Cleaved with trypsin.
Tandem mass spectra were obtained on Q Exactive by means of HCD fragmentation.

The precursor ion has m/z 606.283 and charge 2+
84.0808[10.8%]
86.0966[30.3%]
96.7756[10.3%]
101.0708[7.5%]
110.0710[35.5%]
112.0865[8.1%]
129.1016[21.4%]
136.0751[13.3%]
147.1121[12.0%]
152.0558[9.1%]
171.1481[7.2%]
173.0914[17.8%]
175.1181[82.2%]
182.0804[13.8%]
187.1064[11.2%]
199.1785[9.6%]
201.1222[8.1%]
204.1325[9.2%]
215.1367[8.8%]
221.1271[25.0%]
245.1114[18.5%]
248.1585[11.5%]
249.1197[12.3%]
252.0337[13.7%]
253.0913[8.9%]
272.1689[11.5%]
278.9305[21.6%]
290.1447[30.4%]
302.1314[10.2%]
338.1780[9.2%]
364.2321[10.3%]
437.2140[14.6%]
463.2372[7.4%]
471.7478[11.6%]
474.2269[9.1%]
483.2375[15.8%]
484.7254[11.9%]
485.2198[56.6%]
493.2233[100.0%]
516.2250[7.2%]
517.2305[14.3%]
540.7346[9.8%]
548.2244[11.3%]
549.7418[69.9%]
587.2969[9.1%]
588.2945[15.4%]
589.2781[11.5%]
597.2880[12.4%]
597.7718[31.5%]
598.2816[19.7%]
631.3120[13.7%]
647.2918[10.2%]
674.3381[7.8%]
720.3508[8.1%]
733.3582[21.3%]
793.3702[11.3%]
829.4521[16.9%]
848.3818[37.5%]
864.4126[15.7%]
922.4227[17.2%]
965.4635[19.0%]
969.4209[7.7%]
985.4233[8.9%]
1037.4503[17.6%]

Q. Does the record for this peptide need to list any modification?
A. Yes, carbamidomethylation on H3.

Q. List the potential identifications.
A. IEH(cam)QVEEDR
Est. probability: 0.90

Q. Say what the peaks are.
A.
| m/z | ion |
|---|---|
| 86.0966 | imm. L/I |
| 101.0708 | imm. Q |
| 110.0710 | imm. H |
| 112.0865 | imm. R-NH3 |
| 175.1181 | y1 |
| 215.1367 | a2 |
| 290.1447 | y2 |
| 437.2140 | b3 |
| 485.2198 | y7^2 |
| 540.7346 | y8-H2O^2 |
| 548.2244 | y4 |
| 549.7418 | y8^2 |
| 597.7718 | prec-NH3^2 |
| 647.2918 | y5 |
| 793.3702 | b6 |
| 922.4227 | b7 |
| 1037.4503 | b8 |

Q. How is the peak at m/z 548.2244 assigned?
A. At m/z 548.2244: y4, corresponding to the last 4 residues (EEDR), charge 1+.

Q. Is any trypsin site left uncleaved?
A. No.